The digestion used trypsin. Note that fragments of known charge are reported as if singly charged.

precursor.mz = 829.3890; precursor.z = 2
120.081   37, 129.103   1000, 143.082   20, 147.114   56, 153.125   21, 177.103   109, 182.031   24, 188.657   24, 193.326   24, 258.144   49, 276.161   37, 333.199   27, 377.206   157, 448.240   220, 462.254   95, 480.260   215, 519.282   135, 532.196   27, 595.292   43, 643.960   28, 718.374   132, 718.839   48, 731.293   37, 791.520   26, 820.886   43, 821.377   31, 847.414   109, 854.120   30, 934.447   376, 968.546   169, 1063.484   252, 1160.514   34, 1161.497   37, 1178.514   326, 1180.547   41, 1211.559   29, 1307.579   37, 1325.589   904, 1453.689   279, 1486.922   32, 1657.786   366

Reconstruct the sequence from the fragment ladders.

Taking the precursor at m/z 829.3890 with its charge of 2+, we get a neutral mass of 1656.763 Da.

Starting from water plus a proton (19.018), the y series reads from the C-terminus:
y1 147.114: +128.096 = K
y3 377.206: +230.092 = a gap consistent with E + T, or M + V
y4 448.240: +71.034 = A
y5 519.282: +71.042 = A
y7 718.374: +199.092 = a gap consistent with A + Q
y8 847.414: +129.040 = E
y9 934.447: +87.033 = S
y10 1063.484: +129.037 = E
y11 1178.514: +115.030 = D
y12 1325.589: +147.075 = F
y13 1453.689: +128.100 = K
From the last y ion up to MH+: 204.08 = a gap consistent with F + G

b-ion ladder, read starting at the N-terminus, from a single proton (1.007):
b? 480.260: +479.253 = an unread stretch
b? 595.292: +115.032 = D

So far the sequence reads <204.08>KFDESE<199.092>AA<230.092>K, with masses in place of the unread parts.

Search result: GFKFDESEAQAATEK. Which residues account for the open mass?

The gap of 204.08 is GF, calculated 204.090.
The gap of 199.092 is AQ, calculated 199.096.
The gap of 230.092 is TE, calculated 230.090.
The peptide's calculated mass is 1656.763 Da.

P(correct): 99%
Interpreted peaks: y1 at 147.11, y3 at 377.21, y4 at 448.24, y5 at 519.28, y7 at 718.37, y8 at 847.41, y9 at 934.45, y10 at 1063.48, y11 at 1178.51, y12 at 1325.59, y13 at 1453.69, b4 at 480.26, b5 at 595.29, y1-H2O at 129.10, y2-H2O at 258.14, y11-H2O at 1160.51, y11-NH3 at 1161.50, y12-H2O at 1307.58, y13-NH3++ at 718.84, b4-H2O at 462.25, a2 at 177.10, p-NH3++ at 820.89, internal AA at 143.08, immonium F at 120.08